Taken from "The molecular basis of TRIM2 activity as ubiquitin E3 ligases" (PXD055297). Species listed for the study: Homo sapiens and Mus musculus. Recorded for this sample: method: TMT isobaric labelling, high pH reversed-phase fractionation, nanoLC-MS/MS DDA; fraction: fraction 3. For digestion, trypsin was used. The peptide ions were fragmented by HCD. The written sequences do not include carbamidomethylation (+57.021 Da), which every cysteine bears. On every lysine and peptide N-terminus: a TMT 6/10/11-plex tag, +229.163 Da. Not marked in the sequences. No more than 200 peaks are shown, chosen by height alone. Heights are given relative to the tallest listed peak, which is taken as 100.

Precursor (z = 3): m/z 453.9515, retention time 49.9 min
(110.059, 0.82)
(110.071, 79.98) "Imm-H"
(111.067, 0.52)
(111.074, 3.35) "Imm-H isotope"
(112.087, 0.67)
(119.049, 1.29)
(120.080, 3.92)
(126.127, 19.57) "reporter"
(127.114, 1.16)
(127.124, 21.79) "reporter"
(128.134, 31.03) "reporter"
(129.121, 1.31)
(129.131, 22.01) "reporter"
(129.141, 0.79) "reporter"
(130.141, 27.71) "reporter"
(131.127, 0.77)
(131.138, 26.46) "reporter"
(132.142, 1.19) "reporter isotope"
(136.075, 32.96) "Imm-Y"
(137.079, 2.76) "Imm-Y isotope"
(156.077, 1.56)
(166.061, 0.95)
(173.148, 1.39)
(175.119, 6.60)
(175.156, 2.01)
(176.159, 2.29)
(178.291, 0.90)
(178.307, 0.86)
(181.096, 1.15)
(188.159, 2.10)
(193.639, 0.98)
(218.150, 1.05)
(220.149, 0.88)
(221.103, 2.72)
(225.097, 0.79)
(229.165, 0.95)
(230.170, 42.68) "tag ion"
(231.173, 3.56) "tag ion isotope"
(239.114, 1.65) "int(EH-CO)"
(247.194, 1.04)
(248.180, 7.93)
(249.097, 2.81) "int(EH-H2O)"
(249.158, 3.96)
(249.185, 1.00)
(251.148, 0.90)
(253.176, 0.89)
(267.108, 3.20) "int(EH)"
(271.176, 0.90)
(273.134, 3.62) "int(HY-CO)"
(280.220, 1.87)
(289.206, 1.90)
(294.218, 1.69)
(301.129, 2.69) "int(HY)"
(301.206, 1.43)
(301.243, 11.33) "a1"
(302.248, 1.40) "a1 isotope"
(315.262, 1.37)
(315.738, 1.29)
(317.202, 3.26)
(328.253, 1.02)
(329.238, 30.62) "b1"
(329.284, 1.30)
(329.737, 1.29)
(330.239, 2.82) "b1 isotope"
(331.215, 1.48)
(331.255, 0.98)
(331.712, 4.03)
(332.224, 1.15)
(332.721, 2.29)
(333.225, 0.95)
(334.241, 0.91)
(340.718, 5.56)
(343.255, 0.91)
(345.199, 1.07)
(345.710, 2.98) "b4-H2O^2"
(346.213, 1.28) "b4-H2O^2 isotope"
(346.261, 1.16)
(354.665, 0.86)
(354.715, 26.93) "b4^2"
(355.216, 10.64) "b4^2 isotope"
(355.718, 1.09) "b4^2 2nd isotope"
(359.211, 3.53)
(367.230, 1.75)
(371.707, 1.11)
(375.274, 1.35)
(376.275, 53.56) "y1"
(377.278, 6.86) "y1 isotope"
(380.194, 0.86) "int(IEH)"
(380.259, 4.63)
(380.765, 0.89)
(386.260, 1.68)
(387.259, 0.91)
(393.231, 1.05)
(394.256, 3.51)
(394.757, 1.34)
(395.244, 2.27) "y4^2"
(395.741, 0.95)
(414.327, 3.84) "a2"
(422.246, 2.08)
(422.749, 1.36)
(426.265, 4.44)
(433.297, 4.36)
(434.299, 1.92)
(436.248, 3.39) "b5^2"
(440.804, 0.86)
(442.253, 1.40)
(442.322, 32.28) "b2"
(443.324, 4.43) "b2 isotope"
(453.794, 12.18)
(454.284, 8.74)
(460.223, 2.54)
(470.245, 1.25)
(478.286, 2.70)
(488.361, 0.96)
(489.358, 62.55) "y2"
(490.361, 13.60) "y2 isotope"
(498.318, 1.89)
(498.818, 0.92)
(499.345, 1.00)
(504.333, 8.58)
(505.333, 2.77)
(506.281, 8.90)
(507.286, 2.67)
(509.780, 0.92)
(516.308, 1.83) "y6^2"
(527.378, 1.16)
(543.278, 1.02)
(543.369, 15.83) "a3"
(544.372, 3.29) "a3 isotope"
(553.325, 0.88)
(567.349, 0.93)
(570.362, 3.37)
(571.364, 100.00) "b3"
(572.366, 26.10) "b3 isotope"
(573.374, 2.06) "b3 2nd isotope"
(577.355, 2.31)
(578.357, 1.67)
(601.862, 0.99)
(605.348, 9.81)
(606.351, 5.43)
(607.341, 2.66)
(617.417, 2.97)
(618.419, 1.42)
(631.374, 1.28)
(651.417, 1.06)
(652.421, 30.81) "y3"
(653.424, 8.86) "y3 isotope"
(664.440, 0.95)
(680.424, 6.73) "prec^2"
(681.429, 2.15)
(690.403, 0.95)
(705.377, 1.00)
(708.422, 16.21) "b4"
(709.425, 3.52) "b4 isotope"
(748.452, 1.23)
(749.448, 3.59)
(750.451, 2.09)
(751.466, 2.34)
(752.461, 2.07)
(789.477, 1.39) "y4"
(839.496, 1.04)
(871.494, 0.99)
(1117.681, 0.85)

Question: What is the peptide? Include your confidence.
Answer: VIEHYLK - 99%

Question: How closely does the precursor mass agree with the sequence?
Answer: The expected m/z is 453.9515, making the error -0.1 ppm.